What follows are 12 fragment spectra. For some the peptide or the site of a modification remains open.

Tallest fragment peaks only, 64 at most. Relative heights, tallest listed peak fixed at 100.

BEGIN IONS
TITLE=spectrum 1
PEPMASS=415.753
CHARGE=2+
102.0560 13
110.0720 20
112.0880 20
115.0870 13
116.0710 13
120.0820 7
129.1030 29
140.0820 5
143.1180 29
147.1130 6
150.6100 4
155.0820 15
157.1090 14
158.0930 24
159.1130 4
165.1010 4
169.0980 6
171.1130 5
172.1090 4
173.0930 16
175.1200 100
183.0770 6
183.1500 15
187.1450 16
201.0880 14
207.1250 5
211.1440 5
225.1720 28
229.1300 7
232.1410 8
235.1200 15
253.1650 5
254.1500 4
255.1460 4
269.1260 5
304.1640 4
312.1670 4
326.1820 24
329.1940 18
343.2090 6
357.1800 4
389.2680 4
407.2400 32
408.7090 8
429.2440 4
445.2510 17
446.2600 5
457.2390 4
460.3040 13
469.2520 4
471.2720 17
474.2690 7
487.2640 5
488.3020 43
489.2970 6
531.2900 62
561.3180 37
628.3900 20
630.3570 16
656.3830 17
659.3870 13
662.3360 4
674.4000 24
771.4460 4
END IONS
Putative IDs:
1. RIFAPAR (confidence 95%)
Formula: C38H63N13O8 | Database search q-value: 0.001 | Protein: Fatty acid synthase subunit beta (cel-2, V5IMJ4)
Peak identities: 175.1200 is y1, 343.2090 is y3, 561.3180 is y5, 674.4000 is y6, 488.3020 is b4, 656.3830 is b6, 157.1090 is y1-H2O, 158.0930 is y1-NH3, 229.1300 is y2-NH3, 326.1820 is y3-NH3, 329.1940 is y6-NH3++, 253.1650 is b2-NH3, 471.2720 is b4-NH3, 389.2680 is a3, 460.3040 is a4, 407.2400 is parent-NH3++, 112.0880 is imm(R-NH3), 120.0820 is imm(F)

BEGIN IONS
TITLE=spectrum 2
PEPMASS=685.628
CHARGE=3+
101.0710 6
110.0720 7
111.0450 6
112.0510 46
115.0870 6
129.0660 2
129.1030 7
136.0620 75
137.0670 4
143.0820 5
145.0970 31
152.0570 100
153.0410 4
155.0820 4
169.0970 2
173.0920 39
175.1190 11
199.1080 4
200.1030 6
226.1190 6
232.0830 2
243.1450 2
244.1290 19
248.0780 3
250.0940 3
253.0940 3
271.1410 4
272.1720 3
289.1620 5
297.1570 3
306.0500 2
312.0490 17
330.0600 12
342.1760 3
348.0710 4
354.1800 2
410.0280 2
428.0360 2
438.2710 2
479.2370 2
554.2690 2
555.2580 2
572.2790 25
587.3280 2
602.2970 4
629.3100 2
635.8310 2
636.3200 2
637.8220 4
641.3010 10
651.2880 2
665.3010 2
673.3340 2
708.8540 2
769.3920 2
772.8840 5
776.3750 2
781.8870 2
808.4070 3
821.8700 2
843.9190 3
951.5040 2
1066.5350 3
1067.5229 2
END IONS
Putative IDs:
1. TAAAGAAAAHDS(ph)LKS(ph)PGENR (confidence 90%)
Formula: C77H129N27O35P2 | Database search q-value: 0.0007 | Protein: Dim2-associated protein 1 (dap-1, V5IMT0)
Peak identities: 175.1190 is y1, 289.1620 is y2, 572.2790 is y5, 173.0920 is b2, 244.1290 is b3, 554.2690 is y5-H2O, 555.2580 is y5-NH3, 641.3010 is y6-H3PO4, 769.3920 is y7-H3PO4, 651.2880 is y11-H3PO4++, 821.8700 is y16-H3PO4++, 155.0820 is b2-H2O, 226.1190 is b3-H2O, 297.1570 is b4-H2O, 354.1800 is b5-H2O, 145.0970 is a2, 200.1030 is int AAG, 271.1410 is int AAAG, 110.0720 is imm(H)

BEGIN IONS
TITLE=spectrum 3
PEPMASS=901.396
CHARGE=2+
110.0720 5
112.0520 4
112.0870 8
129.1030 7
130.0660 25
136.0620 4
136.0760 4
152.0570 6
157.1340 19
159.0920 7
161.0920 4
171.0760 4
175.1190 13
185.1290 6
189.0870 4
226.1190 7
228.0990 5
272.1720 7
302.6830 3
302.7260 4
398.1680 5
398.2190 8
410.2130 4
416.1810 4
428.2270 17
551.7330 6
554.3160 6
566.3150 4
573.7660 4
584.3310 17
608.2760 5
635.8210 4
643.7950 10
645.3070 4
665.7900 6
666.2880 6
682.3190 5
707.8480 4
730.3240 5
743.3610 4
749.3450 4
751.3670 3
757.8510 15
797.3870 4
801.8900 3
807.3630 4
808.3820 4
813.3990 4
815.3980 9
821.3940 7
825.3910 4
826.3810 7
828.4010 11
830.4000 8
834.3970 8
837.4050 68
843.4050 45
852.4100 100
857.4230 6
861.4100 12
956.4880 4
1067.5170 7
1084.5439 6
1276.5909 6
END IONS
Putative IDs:
1. TSTGSWGAIGSDRPSS(ph)R (confidence 55%)
2. TSTGSWGAIGSDRPS(ph)SR (confidence 40%)
Protein: Uncharacterized protein (NCU07238, Q7RWA8)
Peak identities (best match): 175.1190 is y1, 807.3630 is y15++, 189.0870 is b2, 861.4100 is b9, 1276.5909 is b13, 428.2270 is y4-H3PO4, 584.3310 is y5-H3PO4, 956.4880 is y9-H3PO4, 1084.5439 is y11-H3PO4, 635.8210 is y12-H3PO4++, 707.8480 is y14-H3PO4++, 801.8900 is y16-H3PO4++, 171.0760 is b2-H2O, 416.1810 is b5-H2O, 843.4050 is b9-H2O, 161.0920 is a2, 852.4100 is parent-H3PO4++, 157.1340 is int AI-CO, 185.1290 is int AI, 112.0870 is imm(R-NH3), 159.0920 is imm(W)

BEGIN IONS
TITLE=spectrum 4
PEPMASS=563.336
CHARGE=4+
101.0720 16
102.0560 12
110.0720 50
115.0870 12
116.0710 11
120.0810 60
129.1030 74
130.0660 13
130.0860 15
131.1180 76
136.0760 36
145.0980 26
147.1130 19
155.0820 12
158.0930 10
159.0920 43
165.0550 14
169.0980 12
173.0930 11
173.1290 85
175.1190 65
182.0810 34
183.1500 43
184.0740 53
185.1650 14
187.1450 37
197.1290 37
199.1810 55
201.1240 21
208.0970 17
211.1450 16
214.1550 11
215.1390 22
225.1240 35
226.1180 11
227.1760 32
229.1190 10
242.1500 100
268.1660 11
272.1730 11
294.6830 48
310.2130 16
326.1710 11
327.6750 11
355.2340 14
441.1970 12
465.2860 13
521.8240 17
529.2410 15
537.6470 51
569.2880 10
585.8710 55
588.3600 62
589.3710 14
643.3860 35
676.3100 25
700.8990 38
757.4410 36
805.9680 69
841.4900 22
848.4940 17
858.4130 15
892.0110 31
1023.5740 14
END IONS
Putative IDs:
1. LQLLTAPLDDKLILDGVTRR (confidence 99%)
Formula: C100H176N28O30 | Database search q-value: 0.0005 | Protein: Branched-chain-amino-acid aminotransferase (NCU04292, Q1K779)
Peak identities: 175.1190 is y1, 588.3600 is y5, 294.6830 is y5++, 465.2860 is y8++, 521.8240 is y9++, 585.8710 is y10++, 643.3860 is y11++, 700.8990 is y12++, 757.4410 is y13++, 805.9680 is y14++, 537.6470 is y14+++, 841.4900 is y15++, 892.0110 is y16++, 242.1500 is b2, 355.2340 is b3, 158.0930 is y1-NH3, 225.1240 is b2-NH3, 214.1550 is a2, 326.1710 is int PLD, 441.1970 is int PLDD, 101.0720 is imm(Q)

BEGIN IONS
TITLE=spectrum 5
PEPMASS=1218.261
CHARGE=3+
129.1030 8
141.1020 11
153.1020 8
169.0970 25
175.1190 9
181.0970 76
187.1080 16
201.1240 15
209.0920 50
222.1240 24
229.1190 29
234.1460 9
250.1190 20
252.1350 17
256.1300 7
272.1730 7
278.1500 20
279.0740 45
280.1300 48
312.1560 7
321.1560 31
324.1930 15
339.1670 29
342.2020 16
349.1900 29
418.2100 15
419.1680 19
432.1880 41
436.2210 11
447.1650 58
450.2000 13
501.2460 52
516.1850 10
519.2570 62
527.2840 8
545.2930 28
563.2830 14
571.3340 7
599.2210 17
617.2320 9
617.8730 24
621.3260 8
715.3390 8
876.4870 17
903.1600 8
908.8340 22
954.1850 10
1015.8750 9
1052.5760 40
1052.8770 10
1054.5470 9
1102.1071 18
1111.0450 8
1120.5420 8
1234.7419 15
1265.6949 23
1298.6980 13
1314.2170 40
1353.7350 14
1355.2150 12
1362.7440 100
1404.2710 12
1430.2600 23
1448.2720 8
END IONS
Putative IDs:
1. DVPT(ph)PAST(ph)PPPTEVPETLVQSDNRPRPLVSPAK (confidence 75%)
2. DVPT(ph)PAS(ph)TPPPTEVPETLVQSDNRPRPLVSPAK (confidence 10%)
3. DVPTPAS(ph)T(ph)PPPTEVPETLVQSDNRPRPLVSPAK (confidence 5%)
Protein: Ribonucleoside-diphosphate reductase large chain (rnr-1, Q9UW15)
Peak identities (best match): 1234.7419 is y11, 617.8730 is y11++, 1052.5760 is y19++, 1102.1071 is y20++, 1265.6949 is y23++, 1314.2170 is y24++, 1362.7440 is y25++, 312.1560 is b3, 129.1030 is y1-H2O, 201.1240 is y2-NH3, 1353.7350 is y25-H2O++, 1404.2710 is y26-H3PO4++, 563.2830 is b6-H3PO4, 187.1080 is a2, 256.1300 is int PAS, 447.1650 is int PT(ph)PA, 621.3260 is int PPPTEV

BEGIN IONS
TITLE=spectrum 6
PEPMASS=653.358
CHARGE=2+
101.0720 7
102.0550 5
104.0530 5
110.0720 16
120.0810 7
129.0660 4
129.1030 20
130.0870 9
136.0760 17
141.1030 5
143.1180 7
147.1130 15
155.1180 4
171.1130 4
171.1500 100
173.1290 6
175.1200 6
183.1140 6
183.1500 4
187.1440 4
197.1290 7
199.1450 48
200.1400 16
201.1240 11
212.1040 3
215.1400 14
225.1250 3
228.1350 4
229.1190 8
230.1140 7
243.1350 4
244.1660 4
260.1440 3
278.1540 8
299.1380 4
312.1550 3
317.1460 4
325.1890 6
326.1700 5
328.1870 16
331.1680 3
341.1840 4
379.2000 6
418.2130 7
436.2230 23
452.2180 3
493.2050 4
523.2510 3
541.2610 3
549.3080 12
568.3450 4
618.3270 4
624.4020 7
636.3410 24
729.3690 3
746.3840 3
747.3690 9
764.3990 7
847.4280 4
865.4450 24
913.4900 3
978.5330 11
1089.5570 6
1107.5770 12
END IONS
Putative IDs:
1. VVELTQSLGTMK (confidence 99%)
Formula: C56H100N14O19S | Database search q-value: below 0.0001 | Protein: Myosin-2 (NCU01440, V5INB2)
Peak identities: 147.1130 is y1, 278.1540 is y2, 379.2000 is y3, 436.2230 is y4, 549.3080 is y5, 636.3410 is y6, 764.3990 is y7, 865.4450 is y8, 978.5330 is y9, 1107.5770 is y10, 199.1450 is b2, 328.1870 is b3, 129.1030 is y1-H2O, 130.0870 is y1-NH3, 260.1440 is y2-H2O, 418.2130 is y4-H2O, 618.3270 is y6-H2O, 746.3840 is y7-H2O, 747.3690 is y7-NH3, 847.4280 is y8-H2O, 1089.5570 is y10-H2O, 171.1500 is a2, 143.1180 is int LG-CO, 171.1130 is int LG, 173.1290 is int SL-CO, 183.1140 is int SL-H2O, 187.1440 is int LT-CO, 197.1290 is int LT-H2O, 201.1240 is int SL, 212.1040 is int TQ-H2O, 215.1400 is int LT, 225.1250 is int EL-H2O, 229.1190 is int VE, 230.1140 is int TQ, 243.1350 is int EL, 299.1380 is int TQS-H2O, 317.1460 is int TQS, 101.0720 is imm(Q), 102.0550 is imm(E), 104.0530 is imm(M)

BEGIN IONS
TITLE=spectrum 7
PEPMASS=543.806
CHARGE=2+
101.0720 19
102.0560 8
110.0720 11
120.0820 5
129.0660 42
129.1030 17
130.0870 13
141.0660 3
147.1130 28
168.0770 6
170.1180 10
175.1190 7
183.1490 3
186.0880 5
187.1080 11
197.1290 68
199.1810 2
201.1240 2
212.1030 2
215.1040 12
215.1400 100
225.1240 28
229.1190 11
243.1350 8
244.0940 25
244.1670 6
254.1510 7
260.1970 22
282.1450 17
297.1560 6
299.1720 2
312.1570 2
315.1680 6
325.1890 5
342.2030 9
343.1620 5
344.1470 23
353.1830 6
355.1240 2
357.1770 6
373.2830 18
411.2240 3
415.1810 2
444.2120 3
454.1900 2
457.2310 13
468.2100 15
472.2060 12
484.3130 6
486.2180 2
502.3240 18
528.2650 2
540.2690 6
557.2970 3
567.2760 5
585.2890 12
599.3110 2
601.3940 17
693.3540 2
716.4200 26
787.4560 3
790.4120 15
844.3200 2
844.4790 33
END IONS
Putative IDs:
1. EIGADVELLK (confidence 99%)
Formula: C48H83N11O17 | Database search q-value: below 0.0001 | Protein: Probable pyridoxal 5'-phosphate synthase subunit pdx-1 (pdx-1, Q9C1K6)
Peak identities: 147.1130 is y1, 260.1970 is y2, 373.2830 is y3, 502.3240 is y4, 601.3940 is y5, 716.4200 is y6, 787.4560 is y7, 844.4790 is y8, 243.1350 is b2, 486.2180 is b5, 585.2890 is b6, 129.1030 is y1-H2O, 130.0870 is y1-NH3, 484.3130 is y4-H2O, 225.1240 is b2-H2O, 282.1450 is b3-H2O, 353.1830 is b4-H2O, 468.2100 is b5-H2O, 567.2760 is b6-H2O, 102.0560 is a1, 215.1400 is a2, 557.2970 is a6, 101.0720 is int GA-CO, 129.0660 is int GA, 187.1080 is int DV-CO, 201.1240 is int VE-CO, 215.1040 is int DV, 229.1190 is int VE, 244.0940 is int GAD, 342.2030 is int VEL, 343.1620 is int GADV, 344.1470 is int DVE, 357.1770 is int IGAD, 415.1810 is int ADVE, 457.2310 is int DVEL

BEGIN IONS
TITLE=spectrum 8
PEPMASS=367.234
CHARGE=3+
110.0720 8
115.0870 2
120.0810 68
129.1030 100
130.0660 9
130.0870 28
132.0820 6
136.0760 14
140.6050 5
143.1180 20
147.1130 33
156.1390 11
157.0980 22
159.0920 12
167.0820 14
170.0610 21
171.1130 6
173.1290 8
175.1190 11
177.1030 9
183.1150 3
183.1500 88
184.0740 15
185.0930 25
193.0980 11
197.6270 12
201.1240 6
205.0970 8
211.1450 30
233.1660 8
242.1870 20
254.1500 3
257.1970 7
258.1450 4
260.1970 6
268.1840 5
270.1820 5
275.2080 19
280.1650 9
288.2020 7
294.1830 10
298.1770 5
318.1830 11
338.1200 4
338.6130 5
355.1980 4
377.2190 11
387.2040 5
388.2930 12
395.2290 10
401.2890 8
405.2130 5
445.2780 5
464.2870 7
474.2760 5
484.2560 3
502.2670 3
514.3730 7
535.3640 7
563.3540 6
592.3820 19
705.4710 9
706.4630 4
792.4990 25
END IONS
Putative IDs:
1. PLPSLGFLKK (confidence 99%)
Formula: C54H90N12O12 | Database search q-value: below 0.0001 | Protein: cAMP-dependent protein kinase (pkac-1, Q3Y3Z2)
Peak identities: 147.1130 is y1, 275.2080 is y2, 388.2930 is y3, 535.3640 is y4, 268.1840 is y4++, 592.3820 is y5, 705.4710 is y6, 792.4990 is y7, 445.2780 is y8++, 211.1450 is b2, 395.2290 is b4, 129.1030 is y1-H2O, 130.0870 is y1-NH3, 257.1970 is y2-H2O, 377.2190 is b4-H2O, 183.1500 is a2, 143.1180 is int LG-CO, 157.0980 is int PS-CO, 167.0820 is int PS-H2O, 171.1130 is int LG, 173.1290 is int SL-CO, 177.1030 is int GF-CO, 183.1150 is int SL-H2O, 185.0930 is int PS, 201.1240 is int SL, 205.0970 is int GF, 242.1870 is int LK, 258.1450 is int SLG, 280.1650 is int LPS-H2O, 298.1770 is int LPS, 318.1830 is int LGF, 355.1980 is int PSLG, 405.2130 is int SLGF, 502.2670 is int PSLGF, 120.0810 is imm(F)

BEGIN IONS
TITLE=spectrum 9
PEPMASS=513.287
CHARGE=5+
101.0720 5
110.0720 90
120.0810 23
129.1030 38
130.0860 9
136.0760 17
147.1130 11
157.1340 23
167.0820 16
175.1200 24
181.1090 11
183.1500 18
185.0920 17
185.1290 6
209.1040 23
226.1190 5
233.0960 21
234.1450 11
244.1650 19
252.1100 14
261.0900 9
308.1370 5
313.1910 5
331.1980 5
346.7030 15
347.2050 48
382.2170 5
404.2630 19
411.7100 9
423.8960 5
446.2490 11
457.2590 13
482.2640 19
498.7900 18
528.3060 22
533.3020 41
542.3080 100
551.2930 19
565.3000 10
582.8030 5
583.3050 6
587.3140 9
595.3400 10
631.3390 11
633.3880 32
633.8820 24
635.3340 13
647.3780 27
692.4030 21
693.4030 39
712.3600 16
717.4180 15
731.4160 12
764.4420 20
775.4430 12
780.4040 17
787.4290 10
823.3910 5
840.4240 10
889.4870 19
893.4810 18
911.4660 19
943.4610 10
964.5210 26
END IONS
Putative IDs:
1. RFAAPSRPLSPLPAHALFNDKTR (confidence 90%)
Formula: C116H184N36O30 | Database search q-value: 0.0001 | Protein: Probable ATP-citrate synthase subunit 1 (B14D6.310, Q8X097)
Peak identities: 175.1200 is y1, 404.2630 is y3, 780.4040 is y6, 893.4810 is y7, 964.5210 is y8, 551.2930 is y9++, 635.3340 is y11++, 423.8960 is y11+++, 446.2490 is b4, 498.7900 is b9++, 542.3080 is b10++, 647.3780 is b12++, 731.4160 is b14++, 533.3020 is b10-H2O++, 110.0720 is imm(H), 120.0810 is imm(F)

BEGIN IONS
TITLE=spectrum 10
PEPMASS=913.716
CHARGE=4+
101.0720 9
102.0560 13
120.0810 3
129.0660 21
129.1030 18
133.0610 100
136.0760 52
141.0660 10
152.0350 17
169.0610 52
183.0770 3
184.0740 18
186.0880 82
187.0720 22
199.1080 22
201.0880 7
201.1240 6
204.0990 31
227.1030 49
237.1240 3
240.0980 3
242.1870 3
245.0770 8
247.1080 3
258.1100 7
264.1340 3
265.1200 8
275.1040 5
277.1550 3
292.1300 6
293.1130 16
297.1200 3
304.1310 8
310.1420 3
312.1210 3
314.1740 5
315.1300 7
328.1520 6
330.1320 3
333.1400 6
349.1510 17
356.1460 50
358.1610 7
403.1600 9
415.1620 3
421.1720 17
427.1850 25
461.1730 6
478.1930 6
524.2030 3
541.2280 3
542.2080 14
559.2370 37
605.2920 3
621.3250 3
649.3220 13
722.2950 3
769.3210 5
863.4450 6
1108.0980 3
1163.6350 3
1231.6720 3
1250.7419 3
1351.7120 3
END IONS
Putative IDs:
1. GQYEQYLAELKPLREELGITLKEDLYPEEAN (confidence 90%)
Formula: C164H255N39O55 | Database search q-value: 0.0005 | Protein: Cytochrome c oxidase subunit 6, mitochondrial (cox-6, Q01359)
Peak identities: 133.0610 is y1, 204.0990 is y2, 333.1400 is y3, 559.2370 is y5, 722.2950 is y6, 186.0880 is b2, 349.1510 is b3, 478.1930 is b4, 769.3210 is b6, 1351.7120 is b23++, 187.0720 is y2-NH3, 315.1300 is y3-H2O, 541.2280 is y5-H2O, 542.2080 is y5-NH3, 169.0610 is b2-NH3, 461.1730 is b4-NH3, 183.0770 is int AE-H2O, 199.1080 is int PE-CO, 201.0880 is int AE, 227.1030 is int PE, 240.0980 is int EQ-H2O, 242.1870 is int LK, 245.0770 is int ED, 258.1100 is int EQ, 264.1340 is int QY-CO, 265.1200 is int YE-CO, 275.1040 is int YE-H2O, 277.1550 is int YL, 292.1300 is int QY, 293.1130 is int YE, 312.1210 is int EEA-H2O, 314.1740 is int LAE, 330.1320 is int EEA, 356.1460 is int PEE, 358.1610 is int EDL, 403.1600 is int QYE-H2O, 421.1720 is int QYE, 427.1850 is int PEEA, 101.0720 is imm(Q), 102.0560 is imm(E), 136.0760 is imm(Y)

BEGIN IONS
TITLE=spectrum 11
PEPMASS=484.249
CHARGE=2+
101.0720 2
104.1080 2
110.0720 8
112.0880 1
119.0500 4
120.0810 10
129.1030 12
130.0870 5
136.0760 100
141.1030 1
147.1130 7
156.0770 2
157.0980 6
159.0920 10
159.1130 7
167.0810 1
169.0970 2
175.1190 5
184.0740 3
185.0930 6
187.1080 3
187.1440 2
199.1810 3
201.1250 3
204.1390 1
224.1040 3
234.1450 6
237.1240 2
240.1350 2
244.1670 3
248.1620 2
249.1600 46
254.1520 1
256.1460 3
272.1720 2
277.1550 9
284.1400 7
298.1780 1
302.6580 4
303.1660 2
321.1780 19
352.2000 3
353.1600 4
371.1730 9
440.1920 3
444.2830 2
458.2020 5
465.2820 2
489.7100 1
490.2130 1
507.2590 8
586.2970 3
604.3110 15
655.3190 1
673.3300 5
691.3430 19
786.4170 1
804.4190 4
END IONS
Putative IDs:
1. YLSPWSSK (confidence 99%)
Formula: C46H66N10O13 | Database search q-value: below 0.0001 | Protein: Phosphoribosylformylglycinamidine synthase (NCU08685, Q7S8V0)
Peak identities: 147.1130 is y1, 234.1450 is y2, 321.1780 is y3, 507.2590 is y4, 604.3110 is y5, 302.6580 is y5++, 691.3430 is y6, 804.4190 is y7, 277.1550 is b2, 129.1030 is y1-H2O, 130.0870 is y1-NH3, 303.1660 is y3-H2O, 586.2970 is y5-H2O, 673.3300 is y6-H2O, 786.4170 is y7-H2O, 249.1600 is a2, 157.0980 is int SP-CO, 167.0810 is int SP-H2O, 185.0930 is int SP, 201.1250 is int LS, 256.1460 is int PW-CO, 284.1400 is int PW, 298.1780 is int LSP, 353.1600 is int SPW-H2O, 371.1730 is int SPW, 458.2020 is int SPWS, 136.0760 is imm(Y), 159.0920 is imm(W)

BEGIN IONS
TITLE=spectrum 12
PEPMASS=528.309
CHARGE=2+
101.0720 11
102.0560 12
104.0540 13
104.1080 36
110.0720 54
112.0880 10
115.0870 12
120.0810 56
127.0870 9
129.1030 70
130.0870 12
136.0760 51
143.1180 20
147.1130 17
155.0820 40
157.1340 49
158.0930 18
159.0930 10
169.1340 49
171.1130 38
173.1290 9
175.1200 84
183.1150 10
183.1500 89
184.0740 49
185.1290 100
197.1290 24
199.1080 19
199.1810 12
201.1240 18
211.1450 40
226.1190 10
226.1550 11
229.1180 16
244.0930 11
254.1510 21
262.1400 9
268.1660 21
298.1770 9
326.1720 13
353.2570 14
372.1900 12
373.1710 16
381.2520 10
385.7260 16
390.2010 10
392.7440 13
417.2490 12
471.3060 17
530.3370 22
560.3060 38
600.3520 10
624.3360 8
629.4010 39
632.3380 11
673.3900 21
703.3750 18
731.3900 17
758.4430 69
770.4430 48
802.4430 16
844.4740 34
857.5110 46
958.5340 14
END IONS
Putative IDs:
1. TPVEVILER (confidence 99%)
Formula: C47H82N12O15 | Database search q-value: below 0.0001 | Protein: GTP:AMP phosphotransferase, mitochondrial (ADK2, Q7SGV3)
Peak identities: 175.1200 is y1, 417.2490 is y3, 530.3370 is y4, 629.4010 is y5, 758.4430 is y6, 857.5110 is y7, 199.1080 is b2, 298.1770 is b3, 158.0930 is y1-NH3, 171.1130 is a2, 326.1720 is int PVE, 102.0560 is imm(E), 112.0880 is imm(R-NH3)

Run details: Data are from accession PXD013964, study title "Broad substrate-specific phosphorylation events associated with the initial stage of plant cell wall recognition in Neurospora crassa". The sample was prepared from Neurospora crassa. Proteolysis: trypsin. The spectra were recorded on Q Exactive.